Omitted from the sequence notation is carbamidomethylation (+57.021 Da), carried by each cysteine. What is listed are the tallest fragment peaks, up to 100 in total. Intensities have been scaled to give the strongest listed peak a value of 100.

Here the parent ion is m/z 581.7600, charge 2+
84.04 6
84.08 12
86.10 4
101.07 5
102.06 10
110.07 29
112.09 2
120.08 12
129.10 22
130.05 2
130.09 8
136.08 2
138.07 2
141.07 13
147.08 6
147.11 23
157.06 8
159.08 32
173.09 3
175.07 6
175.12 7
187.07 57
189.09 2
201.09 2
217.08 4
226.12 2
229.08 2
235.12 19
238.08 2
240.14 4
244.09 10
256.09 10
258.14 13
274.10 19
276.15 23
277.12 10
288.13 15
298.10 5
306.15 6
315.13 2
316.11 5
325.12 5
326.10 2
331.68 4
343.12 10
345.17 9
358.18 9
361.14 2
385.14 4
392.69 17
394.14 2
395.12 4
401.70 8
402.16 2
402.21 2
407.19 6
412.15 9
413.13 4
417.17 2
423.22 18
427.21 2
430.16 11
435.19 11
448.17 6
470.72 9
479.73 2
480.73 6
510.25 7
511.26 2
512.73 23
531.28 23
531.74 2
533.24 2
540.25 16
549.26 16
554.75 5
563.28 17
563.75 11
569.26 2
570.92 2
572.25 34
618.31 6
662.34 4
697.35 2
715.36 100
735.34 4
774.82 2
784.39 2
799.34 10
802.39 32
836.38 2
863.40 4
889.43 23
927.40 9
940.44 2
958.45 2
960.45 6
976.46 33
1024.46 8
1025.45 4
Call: GESSSPSPSAEK - 0.90
Monoisotopic mass: 1161.5150 Da
Mass error: -8.2 ppm
Precursor neutral mass: 1161.505 Da
Residues whose order the peaks leave open: G1-E2, P8-A10
Fragment assignments: [(84.04, "imm E-18"), (84.08, "imm K-17"), (102.06, "imm E"), (129.10, "y1-18"), (130.09, "y1-17"), (147.08, "int SS-28"), (147.11, "y1"), (157.06, "int SS-18"), (159.08, "a2"), (173.09, "int AE-28"), (175.07, "int SS"), (187.07, "b2"), (189.09, "int ES-28"), (201.09, "int AE"), (217.08, "int ES"), (256.09, "b3-18"), (258.14, "y2-18"), (274.10, "b3"), (276.15, "y2"), (343.12, "b4-18"), (358.18, "y7(2+)"), (361.14, "b4"), (392.69, "y8-18(2+)"), (401.70, "y8(2+)"), (430.16, "b5-18"), (448.17, "b5"), (479.73, "y10-18(2+)"), (531.28, "y5"), (569.26, "int PSPSAE"), (618.31, "y6"), (697.35, "y7-18"), (715.36, "y7"), (784.39, "y8-18"), (802.39, "y8"), (889.43, "y9"), (958.45, "y10-18"), (976.46, "y10")]

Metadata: In terms of species, the sample is from Homo sapiens. Sample details: material: glioblastoma cell line cells. Precursors were fragmented using HCD.